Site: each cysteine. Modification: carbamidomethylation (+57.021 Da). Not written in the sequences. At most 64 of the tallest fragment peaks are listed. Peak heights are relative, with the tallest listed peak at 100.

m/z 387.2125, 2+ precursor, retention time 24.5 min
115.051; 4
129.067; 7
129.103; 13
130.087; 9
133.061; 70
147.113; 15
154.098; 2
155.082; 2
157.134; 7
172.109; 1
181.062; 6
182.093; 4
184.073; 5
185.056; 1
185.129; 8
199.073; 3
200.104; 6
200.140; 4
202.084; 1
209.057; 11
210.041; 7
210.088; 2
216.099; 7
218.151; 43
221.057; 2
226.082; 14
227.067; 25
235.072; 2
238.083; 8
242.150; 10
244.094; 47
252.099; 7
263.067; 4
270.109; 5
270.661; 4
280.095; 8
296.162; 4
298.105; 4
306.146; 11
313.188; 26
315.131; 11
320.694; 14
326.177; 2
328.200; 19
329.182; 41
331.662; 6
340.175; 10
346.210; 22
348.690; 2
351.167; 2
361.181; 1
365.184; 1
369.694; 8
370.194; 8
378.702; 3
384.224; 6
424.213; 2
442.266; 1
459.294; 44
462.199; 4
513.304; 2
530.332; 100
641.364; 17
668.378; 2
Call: DQALQAK
Reliability: firm
Also possible: nothing close
Modifications: none
Formula: C32H56N10O12
Theoretical neutral mass: 772.4079 Da
Mass error: +3.3 ppm
Intensity explained: 67%
Bond coverage: 5 of 6
Source protein: Probable splicing factor YJU2B (YJU2B, P13994)
Location: 204-210
Protein's organism: Homo sapiens
Observed mass: 772.410 Da
Order not shown by the fragments: D1-Q2
Interpreted peaks:
115.051; 4 ?
129.067; 7 ?
129.103; 13 y1-H2O
130.087; 9 y1-NH3
133.061; 70 ?
147.113; 15 y1
154.098; 2 ?
155.082; 2 ?
157.134; 7 internal AL-CO
172.109; 1 internal QA-CO
181.062; 6 ?
182.093; 4 ?
184.073; 5 ?
185.056; 1 ?
185.129; 8 internal AL
199.073; 3 ?
200.104; 6 internal QA
200.140; 4 y2-H2O
202.084; 1 ?
209.057; 11 ?
210.041; 7 ?
210.088; 2 ?
216.099; 7 a2
218.151; 43 y2
221.057; 2 ?
226.082; 14 b2-H2O
227.067; 25 b2-NH3
235.072; 2 ?
238.083; 8 ?
242.150; 10 internal LQ
244.094; 47 b2
252.099; 7 ?
263.067; 4 ?
270.109; 5 ?
270.661; 4 ?
280.095; 8 ?
296.162; 4 ?
298.105; 4 b3-NH3
306.146; 11 ?
313.188; 26 internal QAL
315.131; 11 b3
320.694; 14 ?
326.177; 2 ?
328.200; 19 y3-H2O
329.182; 41 y3-NH3
331.662; 6 ?
340.175; 10 ?
346.210; 22 y3
348.690; 2 ?
351.167; 2 ?
361.181; 1 ?
365.184; 1 ?
369.694; 8 ?
370.194; 8 ?
378.702; 3 prec-NH3++
384.224; 6 internal ALQA
424.213; 2 ?
442.266; 1 y4-NH3
459.294; 44 y4
462.199; 4 ?
513.304; 2 y5-NH3
530.332; 100 y5
641.364; 17 y6-NH3
668.378; 2 ?

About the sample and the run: Species of origin: Homo sapiens. The digestion used trypsin. The technique used to fragment the peptides was HCD.